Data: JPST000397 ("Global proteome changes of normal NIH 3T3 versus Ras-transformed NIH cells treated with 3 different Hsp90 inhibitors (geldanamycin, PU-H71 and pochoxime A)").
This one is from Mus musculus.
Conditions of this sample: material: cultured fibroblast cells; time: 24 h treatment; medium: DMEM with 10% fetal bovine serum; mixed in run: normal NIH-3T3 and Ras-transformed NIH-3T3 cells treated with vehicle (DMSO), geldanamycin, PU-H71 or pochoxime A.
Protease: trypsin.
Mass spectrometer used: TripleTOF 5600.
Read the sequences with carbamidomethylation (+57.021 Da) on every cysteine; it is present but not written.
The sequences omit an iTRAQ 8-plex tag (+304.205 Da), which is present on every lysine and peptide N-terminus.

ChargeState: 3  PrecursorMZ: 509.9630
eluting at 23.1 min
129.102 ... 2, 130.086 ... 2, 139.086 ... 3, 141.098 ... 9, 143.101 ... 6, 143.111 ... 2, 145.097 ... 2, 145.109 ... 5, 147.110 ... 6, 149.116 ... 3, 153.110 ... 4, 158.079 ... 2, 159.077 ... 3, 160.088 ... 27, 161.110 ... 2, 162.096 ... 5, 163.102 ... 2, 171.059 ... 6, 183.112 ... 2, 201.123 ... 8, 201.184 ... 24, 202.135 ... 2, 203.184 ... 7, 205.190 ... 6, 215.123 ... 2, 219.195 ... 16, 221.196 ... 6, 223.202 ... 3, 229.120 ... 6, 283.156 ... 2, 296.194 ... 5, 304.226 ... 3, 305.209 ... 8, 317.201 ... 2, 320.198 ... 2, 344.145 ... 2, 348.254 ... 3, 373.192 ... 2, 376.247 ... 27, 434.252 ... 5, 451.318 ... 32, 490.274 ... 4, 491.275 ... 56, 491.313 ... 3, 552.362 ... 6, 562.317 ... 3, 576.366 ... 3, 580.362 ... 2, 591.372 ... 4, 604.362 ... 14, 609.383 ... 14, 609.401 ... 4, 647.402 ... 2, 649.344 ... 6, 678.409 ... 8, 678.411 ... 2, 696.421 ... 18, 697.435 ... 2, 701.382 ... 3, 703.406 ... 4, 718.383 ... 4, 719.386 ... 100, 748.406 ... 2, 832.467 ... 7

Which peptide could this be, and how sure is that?
#1 ADLDISGTK (99%)

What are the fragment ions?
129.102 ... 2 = ?, 130.086 ... 2 = ?, 139.086 ... 3 = ?, 141.098 ... 9 = ?, 143.101 ... 6 = ?, 143.111 ... 2 = ?, 145.097 ... 2 = ?, 145.109 ... 5 = ?, 147.110 ... 6 = ?, 149.116 ... 3 = ?, 153.110 ... 4 = ?, 158.079 ... 2 = ?, 159.077 ... 3 = int(GT), 160.088 ... 27 = ?, 161.110 ... 2 = ?, 162.096 ... 5 = ?, 163.102 ... 2 = ?, 171.059 ... 6 = ?, 183.112 ... 2 = int(IS-H2O), 201.123 ... 8 = int(IS), 201.184 ... 24 = ?, 202.135 ... 2 = ?, 203.184 ... 7 = ?, 205.190 ... 6 = ?, 215.123 ... 2 = ?, 219.195 ... 16 = ?, 221.196 ... 6 = ?, 223.202 ... 3 = ?, 229.120 ... 6 = int(DL), 283.156 ... 2 = ?, 296.194 ... 5 = y3-H2O++, 304.226 ... 3 = ?, 305.209 ... 8 = cleaved tag, 317.201 ... 2 = ?, 320.198 ... 2 = ?, 344.145 ... 2 = int(DLD), 348.254 ... 3 = a1, 373.192 ... 2 = ?, 376.247 ... 27 = b1, 434.252 ... 5 = ?, 451.318 ... 32 = y1, 490.274 ... 4 = ?, 491.275 ... 56 = b2, 491.313 ... 3 = ?, 552.362 ... 6 = y2, 562.317 ... 3 = ?, 576.366 ... 3 = a3, 580.362 ... 2 = ?, 591.372 ... 4 = y3-H2O, 604.362 ... 14 = b3, 609.383 ... 14 = y3, 609.401 ... 4 = ?, 647.402 ... 2 = ?, 649.344 ... 6 = ?, 678.409 ... 8 = y4-H2O, 678.411 ... 2 = ?, 696.421 ... 18 = y4, 697.435 ... 2 = ?, 701.382 ... 3 = b4-H2O, 703.406 ... 4 = ?, 718.383 ... 4 = ?, 719.386 ... 100 = b4, 748.406 ... 2 = ?, 832.467 ... 7 = b5

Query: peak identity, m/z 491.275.
The signal at m/z 491.275 is annotated b2: the first 2 residues (AD), charge 1+.

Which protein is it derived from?
AHNAK nucleoprotein (Ahnak, E9Q616), residues 775 to 783.

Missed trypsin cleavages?
Missed cleavages: none.